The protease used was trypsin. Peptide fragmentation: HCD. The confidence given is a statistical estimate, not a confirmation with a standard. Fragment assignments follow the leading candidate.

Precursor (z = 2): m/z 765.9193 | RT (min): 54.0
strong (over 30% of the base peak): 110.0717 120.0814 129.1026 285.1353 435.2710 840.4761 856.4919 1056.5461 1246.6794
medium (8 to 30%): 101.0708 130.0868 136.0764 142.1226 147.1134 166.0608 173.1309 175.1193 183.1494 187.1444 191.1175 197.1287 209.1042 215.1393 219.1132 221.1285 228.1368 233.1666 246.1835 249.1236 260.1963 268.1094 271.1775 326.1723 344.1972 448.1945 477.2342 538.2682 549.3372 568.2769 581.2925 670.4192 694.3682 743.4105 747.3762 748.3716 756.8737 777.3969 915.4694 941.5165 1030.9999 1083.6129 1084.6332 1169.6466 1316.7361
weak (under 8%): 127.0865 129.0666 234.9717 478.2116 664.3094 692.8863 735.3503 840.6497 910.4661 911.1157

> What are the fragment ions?
m/z 147.11: y_1 +K
m/z 260.20: y_2 +L
m/z 549.34: y_5 +AAF
m/z 743.41: y_7 +GH
m/z 840.48: y_8 +P
m/z 941.52: y_9 +T
m/z 1056.55: y_10 +D
m/z 1169.65: y_11 +L
m/z 215.14: b_2 +IT
m/z 129.10: y_1-H2O
m/z 130.09: y_1-NH3
m/z 197.13: b_2-H2O
m/z 344.20: b_3-H2O
m/z 187.14: a_2
m/z 477.23: internal-TFLD
m/z 110.07: imm H
m/z 120.08: imm F

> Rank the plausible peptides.
1) ITFLDTPGHAAFLK (prob. 90%)

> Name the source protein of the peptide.
Translation initiation factor IF-2, mitochondrial (IFM1, P25038), residues 196 to 209.

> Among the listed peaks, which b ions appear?
b2.

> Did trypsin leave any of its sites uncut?
No.